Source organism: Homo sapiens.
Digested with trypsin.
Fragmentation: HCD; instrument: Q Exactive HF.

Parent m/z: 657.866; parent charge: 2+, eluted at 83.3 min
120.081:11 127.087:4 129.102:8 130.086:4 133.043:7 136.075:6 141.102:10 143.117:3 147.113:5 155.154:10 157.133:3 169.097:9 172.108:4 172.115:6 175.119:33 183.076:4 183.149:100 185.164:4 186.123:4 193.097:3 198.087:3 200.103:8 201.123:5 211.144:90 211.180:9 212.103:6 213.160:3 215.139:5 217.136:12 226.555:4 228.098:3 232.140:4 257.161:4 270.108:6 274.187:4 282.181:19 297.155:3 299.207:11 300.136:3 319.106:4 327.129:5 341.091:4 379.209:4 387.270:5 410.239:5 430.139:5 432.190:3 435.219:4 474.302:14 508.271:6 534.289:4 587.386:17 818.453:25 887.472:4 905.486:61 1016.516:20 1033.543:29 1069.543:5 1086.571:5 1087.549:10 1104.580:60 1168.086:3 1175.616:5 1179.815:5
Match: [Delta:H(2)C(2)]-LAAQSC[Carbamidomethyl]ALSLVR
Certainty: 0.80
Fragment matches:
133.043: immonium C(cam)
172.108: internal-AQ-CO
175.119: y1
183.149: a2
185.164: internal-LV-CO
200.103: internal-AQ
201.123: internal-LS
211.144: b2
213.160: internal-LV
257.161: y2-NH3
274.187: y2
282.181: b3
319.106: internal-SC[Carbamidomethyl]A
387.270: y3
410.239: b4
432.190: internal-SC[Carbamidomethyl]AL
474.302: y4
508.271: y9-H2O^2+
587.386: y5
818.453: y7
887.472: y8-H2O
905.486: y8
1016.516: y9-NH3
1033.543: y9
1086.571: y10-H2O
1087.549: y10-NH3
1104.580: y10
1175.616: y11